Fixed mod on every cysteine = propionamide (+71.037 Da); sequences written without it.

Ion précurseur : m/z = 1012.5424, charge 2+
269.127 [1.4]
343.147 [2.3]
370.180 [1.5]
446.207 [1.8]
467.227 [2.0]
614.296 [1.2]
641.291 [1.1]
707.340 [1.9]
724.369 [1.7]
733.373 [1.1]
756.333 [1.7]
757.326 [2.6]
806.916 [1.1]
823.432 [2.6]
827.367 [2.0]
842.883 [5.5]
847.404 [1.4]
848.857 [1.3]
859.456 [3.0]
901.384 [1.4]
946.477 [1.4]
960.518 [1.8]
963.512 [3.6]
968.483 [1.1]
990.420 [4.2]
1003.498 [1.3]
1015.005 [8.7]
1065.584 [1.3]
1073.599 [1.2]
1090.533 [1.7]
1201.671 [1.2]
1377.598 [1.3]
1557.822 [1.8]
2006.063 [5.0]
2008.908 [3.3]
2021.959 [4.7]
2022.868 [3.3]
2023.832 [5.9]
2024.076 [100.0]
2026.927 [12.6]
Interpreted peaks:
* 859.456 = y9
* 960.518 = y10
* 1073.599 = y11
* 1201.671 = y12
* 1557.822 = y16
* 724.369 = b8
* 823.432 = b9
* 707.340 = b8-NH3
* 2024.076 = precursor
Hits:
1. VPGNVDAAVQLTAASGTTPVR (confidence 90%)
Mass error: +0.2 ppm | Intensity explained: 56% | Bond coverage: 6 of 20 | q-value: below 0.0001 | Neutral mass: 2023.070 Da

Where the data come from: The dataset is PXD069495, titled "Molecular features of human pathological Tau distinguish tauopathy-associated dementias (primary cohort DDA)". The sample was obtained from Homo sapiens. Recorded for this sample: material: cerebral cortex; clinical group: Alzheimer disease; extract: sarkosyl-insoluble fraction. Proteins were subjected to digestion with trypsin. Data acquired on timsTOF Pro.